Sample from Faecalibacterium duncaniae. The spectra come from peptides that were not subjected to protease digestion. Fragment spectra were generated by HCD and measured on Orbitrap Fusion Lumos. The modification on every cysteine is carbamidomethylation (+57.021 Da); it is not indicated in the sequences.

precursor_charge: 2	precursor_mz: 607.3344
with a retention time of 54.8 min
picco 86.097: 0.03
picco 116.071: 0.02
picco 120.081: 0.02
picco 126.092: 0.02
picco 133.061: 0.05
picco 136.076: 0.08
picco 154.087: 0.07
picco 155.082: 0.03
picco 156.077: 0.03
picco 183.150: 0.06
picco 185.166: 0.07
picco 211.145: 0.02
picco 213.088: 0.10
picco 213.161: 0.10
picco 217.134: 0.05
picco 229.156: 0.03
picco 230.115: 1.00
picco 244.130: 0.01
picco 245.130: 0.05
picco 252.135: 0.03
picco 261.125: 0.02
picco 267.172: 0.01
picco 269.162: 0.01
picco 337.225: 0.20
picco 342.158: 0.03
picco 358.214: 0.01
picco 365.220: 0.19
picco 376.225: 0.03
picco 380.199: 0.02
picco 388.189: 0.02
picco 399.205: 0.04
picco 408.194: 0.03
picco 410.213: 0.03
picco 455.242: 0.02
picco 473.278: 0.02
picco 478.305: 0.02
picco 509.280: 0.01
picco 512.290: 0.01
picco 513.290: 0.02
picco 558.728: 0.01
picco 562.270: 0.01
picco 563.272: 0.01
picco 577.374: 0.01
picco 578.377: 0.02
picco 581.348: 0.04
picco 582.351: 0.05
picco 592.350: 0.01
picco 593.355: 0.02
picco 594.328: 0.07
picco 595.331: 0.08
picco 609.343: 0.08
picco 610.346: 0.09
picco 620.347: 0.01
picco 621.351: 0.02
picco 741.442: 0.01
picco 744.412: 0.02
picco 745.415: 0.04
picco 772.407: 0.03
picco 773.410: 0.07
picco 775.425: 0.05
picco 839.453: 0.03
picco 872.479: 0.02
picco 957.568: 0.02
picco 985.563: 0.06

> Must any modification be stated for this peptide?
No modifications to list.

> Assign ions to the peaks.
{"immonium L/I": 86.10, "immonium F": 120.08, "y1": 133.06, "immonium Y": 136.08, "internal PG": 155.08, "internal PI-28": 183.15, "a2": 185.17, "internal PI": 211.15, "y2-17": 213.09, "b2": 213.16, "internal PF-28": 217.13, "y2": 230.12, "internal PF": 245.13, "internal PGP": 252.14, "internal YP": 261.13, "b3-18": 358.21, "internal PGPI": 365.22, "b3": 376.23, "internal PFPG": 399.21, "internal YPF": 408.19, "b4": 473.28, "a5": 592.35, "y6": 594.33, "internal PFPGPI": 609.34, "b5": 620.35}

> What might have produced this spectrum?
LVYPFPGPIPN (prob. 0.99)

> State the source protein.
Beta-casein (CSN2, P02666, Bos taurus), residues 73 to 83.

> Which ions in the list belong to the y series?
y1, y2 and y6.

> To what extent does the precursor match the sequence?
m/z calculated: 607.3344. Resulting error: 0.0 ppm.

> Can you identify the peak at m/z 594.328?
It is y6 at m/z 594.328: the last 6 residues (PGPIPN), charge 1+.